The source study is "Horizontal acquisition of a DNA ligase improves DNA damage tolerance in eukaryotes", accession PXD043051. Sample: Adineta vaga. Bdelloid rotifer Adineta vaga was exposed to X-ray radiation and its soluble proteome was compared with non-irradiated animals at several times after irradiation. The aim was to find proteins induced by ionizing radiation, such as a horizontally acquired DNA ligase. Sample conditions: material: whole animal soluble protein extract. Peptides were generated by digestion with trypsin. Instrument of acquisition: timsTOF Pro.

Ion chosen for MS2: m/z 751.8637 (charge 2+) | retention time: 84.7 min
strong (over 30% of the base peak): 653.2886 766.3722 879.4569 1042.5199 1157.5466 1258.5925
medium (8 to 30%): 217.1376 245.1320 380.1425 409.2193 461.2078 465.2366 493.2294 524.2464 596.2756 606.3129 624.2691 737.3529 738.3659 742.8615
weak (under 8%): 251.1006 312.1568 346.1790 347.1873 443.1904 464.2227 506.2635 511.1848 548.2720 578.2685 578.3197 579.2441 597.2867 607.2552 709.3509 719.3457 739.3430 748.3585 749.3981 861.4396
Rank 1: MITDYLLEDFSR (99%)
Modified residues: none
Chemical formula: C67H103N15O22S
Share of listed intensity explained: 85%
Backbone bonds with an ion: 8 of 11
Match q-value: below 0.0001
Observed mass: 1501.713 Da
Order not shown by the fragments: M1-I2, F10-R12
Interpreted peaks: a2 217.1376, b2 245.1320, b3 346.1790, TDY internal 380.1425, y3 409.2193, b4 461.2078, ITDY internal 493.2294, y4 524.2464, a5 596.2756, b5 624.2691, y5 653.2886, b6-H2O 719.3457, b6 737.3529, precursor-H2O++ 742.8615, y6-H2O 748.3585, y6 766.3722, y7-H2O 861.4396, y7 879.4569, y8 1042.5199, y9 1157.5466, y10 1258.5925